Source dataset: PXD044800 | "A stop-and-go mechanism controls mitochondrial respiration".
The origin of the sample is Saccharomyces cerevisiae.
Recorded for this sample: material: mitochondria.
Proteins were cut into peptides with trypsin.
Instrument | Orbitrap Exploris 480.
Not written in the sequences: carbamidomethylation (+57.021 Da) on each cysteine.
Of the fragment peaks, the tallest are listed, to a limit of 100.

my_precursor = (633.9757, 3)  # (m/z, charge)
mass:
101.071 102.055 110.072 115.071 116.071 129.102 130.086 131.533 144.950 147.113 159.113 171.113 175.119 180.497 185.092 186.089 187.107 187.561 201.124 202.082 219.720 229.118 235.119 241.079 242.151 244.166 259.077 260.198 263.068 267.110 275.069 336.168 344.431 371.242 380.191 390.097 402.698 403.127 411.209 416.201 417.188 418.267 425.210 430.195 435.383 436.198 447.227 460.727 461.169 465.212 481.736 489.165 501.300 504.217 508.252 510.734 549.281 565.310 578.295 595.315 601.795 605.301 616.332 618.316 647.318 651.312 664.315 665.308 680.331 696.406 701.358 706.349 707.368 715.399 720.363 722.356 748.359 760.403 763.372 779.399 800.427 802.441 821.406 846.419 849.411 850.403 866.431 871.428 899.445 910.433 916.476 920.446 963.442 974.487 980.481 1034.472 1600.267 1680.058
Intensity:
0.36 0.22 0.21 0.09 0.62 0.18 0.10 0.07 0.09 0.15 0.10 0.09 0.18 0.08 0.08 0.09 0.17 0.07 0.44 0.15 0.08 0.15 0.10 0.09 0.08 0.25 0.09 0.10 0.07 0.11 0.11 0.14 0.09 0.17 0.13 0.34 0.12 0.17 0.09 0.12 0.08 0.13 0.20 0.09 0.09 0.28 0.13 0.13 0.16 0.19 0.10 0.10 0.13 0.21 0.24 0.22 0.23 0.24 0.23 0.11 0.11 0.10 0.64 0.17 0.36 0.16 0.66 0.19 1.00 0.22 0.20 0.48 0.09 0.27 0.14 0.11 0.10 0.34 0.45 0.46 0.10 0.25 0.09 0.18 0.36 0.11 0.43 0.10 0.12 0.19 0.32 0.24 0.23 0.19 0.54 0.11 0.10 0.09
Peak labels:
- y1, 147.113
- y2, 260.198
- y4, 418.267
- y5, 565.310
- y6, 680.331
- y7, 779.399
- y8, 866.431
- y9, 980.481
- b3, 336.168
- b4, 465.212
- b5, 578.295
- b6, 706.349
- b7, 849.411
- b7^2+, 425.210
- b8, 920.446
- b8^2+, 460.727
- y1-H2O, 129.102
- y1-NH3, 130.086
- y4-NH3^2+, 201.124
- y6-CH4SO, 616.332
- y7-CH4SO, 715.399
- y9-CH4SO, 916.476
- y9-NH3, 963.442
- y9-H2O^2+, 481.736
- b7-H2O^2+, 416.201
- b11-H2O^2+, 601.795
- a2, 171.113
- int. HEI, 380.191
- int. HEIQ, 508.252
- immonium Q, 101.071
- immonium E, 102.055
- immonium H, 110.072
Best hit: TPHEIQE(me)ANSVDM(ox)SALK
Probability correct: 90%
Chemical formula: C79H130N22O30S | Monoisotopic mass: 1898.9044 Da | Error: +0.5 ppm | Share of listed intensity explained: 45% | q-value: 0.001 | Order not shown by the fragments: T1-H3, S14-A15